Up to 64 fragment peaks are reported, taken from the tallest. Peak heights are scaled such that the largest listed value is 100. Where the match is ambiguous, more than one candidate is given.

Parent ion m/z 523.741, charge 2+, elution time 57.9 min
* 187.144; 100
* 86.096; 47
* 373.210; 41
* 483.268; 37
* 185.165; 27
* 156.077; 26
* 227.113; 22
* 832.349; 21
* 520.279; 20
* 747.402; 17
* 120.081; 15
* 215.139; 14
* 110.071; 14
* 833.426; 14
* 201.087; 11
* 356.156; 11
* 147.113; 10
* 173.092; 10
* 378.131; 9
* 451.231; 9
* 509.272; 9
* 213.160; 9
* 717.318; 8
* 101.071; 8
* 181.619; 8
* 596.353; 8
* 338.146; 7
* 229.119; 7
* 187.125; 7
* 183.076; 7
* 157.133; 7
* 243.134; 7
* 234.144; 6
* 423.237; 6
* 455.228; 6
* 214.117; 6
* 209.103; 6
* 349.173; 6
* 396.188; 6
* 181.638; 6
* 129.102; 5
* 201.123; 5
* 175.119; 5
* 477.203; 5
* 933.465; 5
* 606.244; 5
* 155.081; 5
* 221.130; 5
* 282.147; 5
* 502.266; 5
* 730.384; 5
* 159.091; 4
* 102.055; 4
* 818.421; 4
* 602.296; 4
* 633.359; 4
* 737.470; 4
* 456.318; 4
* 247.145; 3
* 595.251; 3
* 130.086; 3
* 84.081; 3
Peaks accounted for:
156.08 y1
227.11 y2
356.16 y3
455.23 y4
602.30 y5
717.32 y6
832.35 y7
215.14 b2
209.10 y2-H2O
338.15 y3-H2O
187.14 a2
173.09 int. EA-CO
183.08 int. EA-H2O
201.09 int. EA
201.12 int. LD-CO
229.12 int. LD
247.15 int. FV
378.13 int. DDF
86.10 imm L/I
102.06 imm E
110.07 imm H
120.08 imm F
Suggested sequence: TLDDFVEAH
Estimated confidence: 99%
Elemental formula: C46H67N11O17; Theoretical neutral mass: 1045.4716 Da; Explained intensity: 51%; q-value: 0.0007; Precursor neutral mass: 1045.467 Da; Peptide ends: one end was not made by the enzyme; Residues whose order the peaks leave open: T1-L2

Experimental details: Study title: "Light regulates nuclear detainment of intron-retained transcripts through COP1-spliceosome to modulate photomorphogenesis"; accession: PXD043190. Sample organism: Arabidopsis thaliana. Immunoprecipitation of tagged DCS proteins, on-bead Lys-C/trypsin digestion, StageTip cleanup; Easy-nLC 1200 with a 35 cm C18 column, 75 min gradient; Orbitrap Eclipse DDA with HCD fragmentation and ion-trap MS2. Sample conditions: genotype: DCS2 overexpression (YFP tag); treatment: immunoprecipitation bait DCS2 (YFP tag). Proteolysis was carried out with trypsin. For these spectra the fragmentation method was HCD.